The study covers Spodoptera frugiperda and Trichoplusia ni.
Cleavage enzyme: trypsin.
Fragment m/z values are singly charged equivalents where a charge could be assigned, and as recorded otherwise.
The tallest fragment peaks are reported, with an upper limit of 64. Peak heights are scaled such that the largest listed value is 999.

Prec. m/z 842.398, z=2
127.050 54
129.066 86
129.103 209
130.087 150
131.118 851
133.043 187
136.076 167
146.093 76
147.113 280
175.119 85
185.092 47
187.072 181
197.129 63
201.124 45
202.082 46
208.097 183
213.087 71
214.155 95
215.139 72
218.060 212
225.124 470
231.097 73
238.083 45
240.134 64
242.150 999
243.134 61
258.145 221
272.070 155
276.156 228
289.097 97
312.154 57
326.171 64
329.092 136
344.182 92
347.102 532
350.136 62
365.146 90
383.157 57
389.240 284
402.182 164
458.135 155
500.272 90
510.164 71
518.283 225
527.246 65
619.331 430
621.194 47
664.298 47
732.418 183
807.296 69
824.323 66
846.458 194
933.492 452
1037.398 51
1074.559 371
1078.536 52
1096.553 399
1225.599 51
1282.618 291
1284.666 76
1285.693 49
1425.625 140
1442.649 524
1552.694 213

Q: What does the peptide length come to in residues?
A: 14 residues.

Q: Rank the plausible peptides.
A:
#1 IQC[+57.0215]GEYSNLTELEK	0.99

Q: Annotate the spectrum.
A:
| m/z | ion |
|---|---|
| 129.103 | y1-18 |
| 130.087 | y1-17 |
| 133.043 | immonium C(cam) |
| 136.076 | immonium Y |
| 147.113 | y1 |
| 187.072 | internal GE |
| 197.129 | internal LT-18 |
| 202.082 | internal SN |
| 213.087 | internal TE-18 |
| 214.155 | a2 |
| 215.139 | internal LT |
| 218.060 | internal C[+57.0215]G |
| 225.124 | b2-17 |
| 231.097 | internal TE |
| 242.150 | b2 |
| 243.134 | internal EL |
| 258.145 | y2-18 |
| 276.156 | y2 |
| 289.097 | internal QC[+57.0215] |
| 326.171 | internal LTE-18 |
| 329.092 | internal C[+57.0215]GE-18 |
| 344.182 | internal LTE |
| 347.102 | internal C[+57.0215]GE |
| 350.136 | internal GEY |
| 365.146 | internal YSN |
| 389.240 | y3 |
| 402.182 | b3 |
| 500.272 | y4-18 |
| 510.164 | internal C[+57.0215]GEY |
| 518.283 | y4 |
| 619.331 | y5 |
| 732.418 | y6 |
| 846.458 | y7 |
| 933.492 | y8 |
| 1078.536 | y9-18 |
| 1096.553 | y9 |
| 1225.599 | y10 |
| 1282.618 | y11 |
| 1425.625 | y12-17 |
| 1442.649 | y12 |
| 1552.694 | y13-18 |

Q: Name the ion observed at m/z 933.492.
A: m/z 933.492 corresponds to y8, i.e. the last 8 residues (SNLTELEK), charge 1+.

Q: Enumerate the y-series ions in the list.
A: y1, y2, y3, y4, y5, y6, y7, y8, y9, y10, y11 and y12.

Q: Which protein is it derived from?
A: Protein polybromo-1 isoform X1 (LOC118270246, A0A9R0DVM1, Spodoptera frugiperda), residues 238 to 251 (not unique: other genes encoding it, 1).

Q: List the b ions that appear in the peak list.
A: b2 and b3.